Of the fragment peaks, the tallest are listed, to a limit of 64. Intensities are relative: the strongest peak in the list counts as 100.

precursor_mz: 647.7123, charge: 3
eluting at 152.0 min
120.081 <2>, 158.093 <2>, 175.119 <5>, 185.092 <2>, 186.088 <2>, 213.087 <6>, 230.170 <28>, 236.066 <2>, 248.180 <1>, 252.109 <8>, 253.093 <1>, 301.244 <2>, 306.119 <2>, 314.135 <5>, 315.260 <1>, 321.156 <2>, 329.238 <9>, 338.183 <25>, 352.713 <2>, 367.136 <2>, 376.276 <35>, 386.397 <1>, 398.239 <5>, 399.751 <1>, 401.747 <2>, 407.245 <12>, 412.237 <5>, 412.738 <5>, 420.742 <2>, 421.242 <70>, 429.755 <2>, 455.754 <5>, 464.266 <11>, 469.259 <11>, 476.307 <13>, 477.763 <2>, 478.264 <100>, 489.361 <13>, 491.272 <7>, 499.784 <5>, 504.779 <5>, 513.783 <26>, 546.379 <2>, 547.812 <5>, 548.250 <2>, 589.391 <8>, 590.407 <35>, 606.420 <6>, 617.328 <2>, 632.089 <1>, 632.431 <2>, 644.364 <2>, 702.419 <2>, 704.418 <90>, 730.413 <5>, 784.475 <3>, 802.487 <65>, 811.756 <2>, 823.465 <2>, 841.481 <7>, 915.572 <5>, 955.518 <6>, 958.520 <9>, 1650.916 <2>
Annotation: {"imm. F": 120.08, "int NA-CO": 158.09, "int PD-CO": 185.09, "int NA": 186.09, "int PD": 213.09, "cleaved tag": 230.17, "int HN": 252.11, "int DH": 253.09, "a1": 301.24, "int PDT": 314.14, "b1": 329.24, "int DHN": 367.14, "y1": 376.28, "y5²⁺": 401.75, "b5-H2O²⁺": 412.24, "b5-H2O²⁺ iso1": 412.74, "b5²⁺": 421.24, "b6-H2O²⁺": 469.26, "b2": 476.31, "b6²⁺": 478.26, "y2": 489.36, "b7-H2O²⁺": 504.78, "b7²⁺": 513.78, "b3": 589.39, "y3": 590.41, "b4": 704.42, "y5-H2O": 784.48, "y5": 802.49, "b5-H2O": 823.47, "b5": 841.48, "y6": 915.57, "b6": 955.52}
Hits: {"[TMT6plex]-VFLDHNALPDTLK[TMT6plex]": 0.99}
Theoretical neutral mass: 1940.1137 Da
Precursor error: +0.7 ppm
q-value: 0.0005
Protein's organism: Homo sapiens

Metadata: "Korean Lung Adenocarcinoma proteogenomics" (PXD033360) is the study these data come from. The material is from Homo sapiens. Sample details: material: lung tissue; clinical group: never-smoker lung adenocarcinoma without EGFR or ALK alteration; extract: tryptic peptides, high-pH reversed-phase fraction, global proteome; fraction: 12. The sample was digested using trypsin. Peptides were fragmented with HCD and the spectra were recorded on Q Exactive.